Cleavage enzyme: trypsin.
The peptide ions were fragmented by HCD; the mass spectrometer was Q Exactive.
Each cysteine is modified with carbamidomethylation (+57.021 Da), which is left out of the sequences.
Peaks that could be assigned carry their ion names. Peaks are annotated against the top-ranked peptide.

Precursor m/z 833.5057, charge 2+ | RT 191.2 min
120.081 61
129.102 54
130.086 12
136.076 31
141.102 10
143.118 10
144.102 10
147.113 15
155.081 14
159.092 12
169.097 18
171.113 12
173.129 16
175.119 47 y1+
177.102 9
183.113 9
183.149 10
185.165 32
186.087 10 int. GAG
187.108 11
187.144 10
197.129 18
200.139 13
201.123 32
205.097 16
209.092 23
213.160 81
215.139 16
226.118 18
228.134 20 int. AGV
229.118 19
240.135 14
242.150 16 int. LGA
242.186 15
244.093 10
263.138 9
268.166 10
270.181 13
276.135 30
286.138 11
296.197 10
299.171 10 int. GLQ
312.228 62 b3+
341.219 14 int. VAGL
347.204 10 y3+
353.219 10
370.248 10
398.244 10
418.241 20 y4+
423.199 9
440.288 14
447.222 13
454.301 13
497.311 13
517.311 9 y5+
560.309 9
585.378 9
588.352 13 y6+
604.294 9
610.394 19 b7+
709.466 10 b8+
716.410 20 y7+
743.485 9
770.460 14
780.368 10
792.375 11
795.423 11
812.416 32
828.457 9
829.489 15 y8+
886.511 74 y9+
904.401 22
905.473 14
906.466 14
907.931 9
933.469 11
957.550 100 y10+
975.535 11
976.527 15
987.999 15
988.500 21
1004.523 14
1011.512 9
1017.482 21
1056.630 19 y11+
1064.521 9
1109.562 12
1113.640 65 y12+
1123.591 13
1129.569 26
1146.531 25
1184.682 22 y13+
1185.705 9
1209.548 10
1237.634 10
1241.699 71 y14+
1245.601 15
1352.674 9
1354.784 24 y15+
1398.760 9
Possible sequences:
1. VVILGAGVAGLQAVATAR | 0.98
Modified residues: none
Precursor mass error: +1.9 ppm
Share of listed intensity explained: 35%
Cleavages seen: 14 of 17
Precursor neutral mass: 1664.997 Da
Order not fixed by the main ion series: V1-I3, T16-A17